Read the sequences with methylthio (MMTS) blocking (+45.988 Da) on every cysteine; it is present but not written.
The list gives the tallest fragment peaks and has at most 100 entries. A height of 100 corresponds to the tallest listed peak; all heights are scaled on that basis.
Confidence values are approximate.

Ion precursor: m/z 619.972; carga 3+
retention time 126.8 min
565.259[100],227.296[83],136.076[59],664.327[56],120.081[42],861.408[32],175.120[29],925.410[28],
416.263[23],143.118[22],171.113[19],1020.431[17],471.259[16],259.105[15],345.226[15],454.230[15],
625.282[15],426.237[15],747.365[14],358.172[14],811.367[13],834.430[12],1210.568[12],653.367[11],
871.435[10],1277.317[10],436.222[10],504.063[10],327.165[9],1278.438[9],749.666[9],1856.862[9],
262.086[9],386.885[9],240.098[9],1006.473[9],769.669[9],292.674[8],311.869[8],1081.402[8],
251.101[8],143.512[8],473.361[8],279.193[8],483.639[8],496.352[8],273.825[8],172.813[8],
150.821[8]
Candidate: IGSNVLSYVNM(+15.99)VCAGLR
Confidence: 0.99
Mods: oxidation on M11
Molecular formula: C78H132N22O24S3
Explained intensity: 59%
Bonds covered: 10 of 16
Order not shown by the fragments: I1-G2, S3-V5, L6-Y8, G15-L16
Identified fragments: y(5) 565.259, immonium Y 136.076, y(6) 664.327, y(8)-CH4SO 861.408, y(1) 175.120, y(8) 925.410, y(4) 416.263, a(2) 143.118, b(2) 171.113, b(5) 471.259, internal-GSN 259.105, y(3) 345.226, b(5)-NH3 454.230, y(7)-CH4SO 747.365, internal-GSNV 358.172, y(7) 811.367, b(8) 834.430, y(11)-CH4SO 1210.568, b(7)-H2O 653.367, internal-NM(+15.99) 262.086, internal-SY 251.101

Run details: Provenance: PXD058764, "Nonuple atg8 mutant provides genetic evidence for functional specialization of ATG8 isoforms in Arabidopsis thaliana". The sample comes from Arabidopsis thaliana. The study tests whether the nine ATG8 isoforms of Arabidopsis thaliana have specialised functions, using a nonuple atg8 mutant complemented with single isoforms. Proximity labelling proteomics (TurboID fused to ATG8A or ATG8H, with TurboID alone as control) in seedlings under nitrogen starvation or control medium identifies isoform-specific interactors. Recorded for this sample: strain: Col-0; material: seedlings, 7-day-old; extract: streptavidin pull-down of biotinylated proteins, on-bead trypsin digest. Protein cleavage by trypsin. Instrument: Orbitrap Exploris 480, HCD.